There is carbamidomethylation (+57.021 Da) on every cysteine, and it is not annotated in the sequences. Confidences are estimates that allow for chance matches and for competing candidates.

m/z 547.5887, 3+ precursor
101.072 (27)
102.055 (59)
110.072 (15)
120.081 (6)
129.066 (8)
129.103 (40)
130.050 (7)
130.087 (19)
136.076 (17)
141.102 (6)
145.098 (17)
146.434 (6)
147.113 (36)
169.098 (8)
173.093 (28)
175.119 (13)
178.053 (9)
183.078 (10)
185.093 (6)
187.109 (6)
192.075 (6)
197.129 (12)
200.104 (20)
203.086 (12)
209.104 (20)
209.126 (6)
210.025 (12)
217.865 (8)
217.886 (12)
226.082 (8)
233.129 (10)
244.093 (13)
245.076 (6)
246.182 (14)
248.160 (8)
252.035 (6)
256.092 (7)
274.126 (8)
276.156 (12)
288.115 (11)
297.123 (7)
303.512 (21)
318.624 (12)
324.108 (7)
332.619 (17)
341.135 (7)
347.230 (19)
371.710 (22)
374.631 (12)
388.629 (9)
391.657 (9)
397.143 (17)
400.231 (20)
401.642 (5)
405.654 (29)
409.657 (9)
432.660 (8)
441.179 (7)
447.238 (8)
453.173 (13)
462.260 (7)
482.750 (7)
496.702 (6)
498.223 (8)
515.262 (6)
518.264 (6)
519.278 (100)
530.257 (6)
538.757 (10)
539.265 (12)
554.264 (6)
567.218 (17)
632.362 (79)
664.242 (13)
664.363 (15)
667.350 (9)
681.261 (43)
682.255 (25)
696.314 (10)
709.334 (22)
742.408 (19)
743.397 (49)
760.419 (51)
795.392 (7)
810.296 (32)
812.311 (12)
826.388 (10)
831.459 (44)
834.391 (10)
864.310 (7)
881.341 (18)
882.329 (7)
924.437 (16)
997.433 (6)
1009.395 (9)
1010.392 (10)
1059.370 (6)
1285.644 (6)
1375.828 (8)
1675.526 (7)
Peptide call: AHDENNEAQIGDTVK (99%)
Mods: none | Formula: C66H105N21O28 | Bond coverage: 12 of 14 | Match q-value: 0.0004 | Residues whose order the peaks leave open: A1-H2, D3-E4
Fragment ions: Imm-Q (101.072), Imm-E (102.055), Imm-H (110.072), y1-H2O (129.103), y1-NH3 (130.087), y1 (147.113), int(AQ) (200.104), b2 (209.104), int(EN-H2O) (226.082), int(EN) (244.093), int(DE) (245.076), y2 (246.182), b6-NH3^2+ (332.619), b6^2+ (341.135), y3 (347.230), y7-H2O^2+ (371.710), b7-NH3^2+ (397.143), b7^2+ (405.654), b8-NH3^2+ (432.660), b8^2+ (441.179), b4 (453.173), y4 (462.260), y5 (519.278), b5 (567.218), y6 (632.362), b6 (681.261), y7-H2O (742.408), y7-NH3 (743.397), y7 (760.419), b7 (810.296), y8 (831.459), b8-NH3 (864.310), b8 (881.341), b9 (1009.395), b9 isotope (1010.392)

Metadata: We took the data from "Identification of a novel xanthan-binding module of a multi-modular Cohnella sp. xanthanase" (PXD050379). The sample is from Cohnella sp. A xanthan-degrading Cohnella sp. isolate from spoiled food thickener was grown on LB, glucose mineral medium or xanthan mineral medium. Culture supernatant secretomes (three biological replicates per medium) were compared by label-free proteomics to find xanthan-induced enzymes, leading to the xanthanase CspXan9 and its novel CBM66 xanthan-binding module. The peptides come from proteins digested with trypsin. The mass spectrometer used was Q Exactive HF, with HCD as the fragmentation method.